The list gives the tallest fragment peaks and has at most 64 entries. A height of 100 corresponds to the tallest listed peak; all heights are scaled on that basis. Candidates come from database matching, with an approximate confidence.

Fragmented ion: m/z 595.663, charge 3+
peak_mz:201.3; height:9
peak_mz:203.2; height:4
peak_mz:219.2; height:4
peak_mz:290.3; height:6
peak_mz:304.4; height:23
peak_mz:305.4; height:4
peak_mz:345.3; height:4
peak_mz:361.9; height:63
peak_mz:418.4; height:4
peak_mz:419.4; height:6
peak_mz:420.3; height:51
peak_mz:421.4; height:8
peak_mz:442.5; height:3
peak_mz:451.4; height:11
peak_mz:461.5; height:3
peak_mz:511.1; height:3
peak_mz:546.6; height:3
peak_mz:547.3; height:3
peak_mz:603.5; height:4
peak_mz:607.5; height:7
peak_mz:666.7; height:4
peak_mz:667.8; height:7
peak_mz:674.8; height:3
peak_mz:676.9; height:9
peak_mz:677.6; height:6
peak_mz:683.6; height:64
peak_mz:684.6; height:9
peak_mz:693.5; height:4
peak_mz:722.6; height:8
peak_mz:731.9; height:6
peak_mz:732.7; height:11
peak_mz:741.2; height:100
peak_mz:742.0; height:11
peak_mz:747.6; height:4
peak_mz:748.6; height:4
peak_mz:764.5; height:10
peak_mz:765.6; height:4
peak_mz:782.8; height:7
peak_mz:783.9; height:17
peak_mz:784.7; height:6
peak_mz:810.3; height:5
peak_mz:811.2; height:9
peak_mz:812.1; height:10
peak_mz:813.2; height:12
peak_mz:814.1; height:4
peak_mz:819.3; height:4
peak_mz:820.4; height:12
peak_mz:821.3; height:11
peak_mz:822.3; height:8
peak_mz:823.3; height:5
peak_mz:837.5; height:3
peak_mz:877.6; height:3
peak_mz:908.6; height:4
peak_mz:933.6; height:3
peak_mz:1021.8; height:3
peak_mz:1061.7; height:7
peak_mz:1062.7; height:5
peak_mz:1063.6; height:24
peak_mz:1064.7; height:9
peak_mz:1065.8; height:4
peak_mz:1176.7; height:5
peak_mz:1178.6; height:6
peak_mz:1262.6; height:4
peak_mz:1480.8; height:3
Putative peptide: (itraq8)-N(deam)C(cam)LALADDRK(itraq8)
Posterior probability: 0.99
Runners-up: none found
Mods: an iTRAQ 8-plex tag on the N-terminus, deamidation on N1, carbamidomethylation on C2 and an iTRAQ 8-plex tag on K10
Formula: C61[13C]14H129N21[15N]2O24S
Monoisotopic mass: 1783.9712 Da
Explained intensity: 47%
Bond coverage: 9 of 9
Protein match: Core histone macro-H2A.1 (Macroh2a1, Q02874)
Protein positions: 292-301
Observed mass: 1783.967 Da
Explained peaks:
  304.4 y2^2
  361.9 y3^2
  419.4 y4^2
  420.3 b1
  421.4 b1 13C
  451.4 y1
  603.5 y8^2
  607.5 y2
  683.6 y9^2
  693.5 b3
  722.6 y3
  764.5 b4
  765.6 b4 13C
  837.5 y4
  877.6 b5
  908.6 y5
  1021.8 y6
  1063.6 b7
  1064.7 b7 13C
  1178.6 b8

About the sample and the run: Sample species: Rattus rattus. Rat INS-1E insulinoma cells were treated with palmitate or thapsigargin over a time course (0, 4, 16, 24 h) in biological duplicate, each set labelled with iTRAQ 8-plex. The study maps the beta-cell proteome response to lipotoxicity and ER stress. The peptides come from proteins digested with trypsin. Peptides were fragmented with CID and the spectra were recorded on LTQ Orbitrap Velos. Fragment m/z values are accurate only to about 0.5.